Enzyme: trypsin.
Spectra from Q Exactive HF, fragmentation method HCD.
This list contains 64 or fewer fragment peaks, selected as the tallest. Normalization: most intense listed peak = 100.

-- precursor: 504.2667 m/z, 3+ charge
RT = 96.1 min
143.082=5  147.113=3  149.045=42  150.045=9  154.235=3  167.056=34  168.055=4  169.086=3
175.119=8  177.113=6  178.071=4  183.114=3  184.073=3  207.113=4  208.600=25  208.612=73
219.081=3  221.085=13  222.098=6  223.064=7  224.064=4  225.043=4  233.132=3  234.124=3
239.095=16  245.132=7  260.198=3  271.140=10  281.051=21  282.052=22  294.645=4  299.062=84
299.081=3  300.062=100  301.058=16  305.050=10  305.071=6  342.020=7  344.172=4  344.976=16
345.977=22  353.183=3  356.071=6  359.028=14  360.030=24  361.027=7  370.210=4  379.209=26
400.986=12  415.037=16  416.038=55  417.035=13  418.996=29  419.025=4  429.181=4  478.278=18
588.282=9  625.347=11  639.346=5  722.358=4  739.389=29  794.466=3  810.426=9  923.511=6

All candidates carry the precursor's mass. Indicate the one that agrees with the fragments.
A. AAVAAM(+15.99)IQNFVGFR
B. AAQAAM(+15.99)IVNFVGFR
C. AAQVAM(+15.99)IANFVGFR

The answer is C, AAQVAM(+15.99)IANFVGFR.

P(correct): 0.99
Peak annotations: y1 (175.119), y3 (379.209), y4 (478.278), y5 (625.347), y6 (739.389), y7 (810.426), y8 (923.511), b2 (143.082), b3 (271.140), b4 (370.210), b6 (588.282), y6-NH3 (722.358), b4-NH3 (353.183)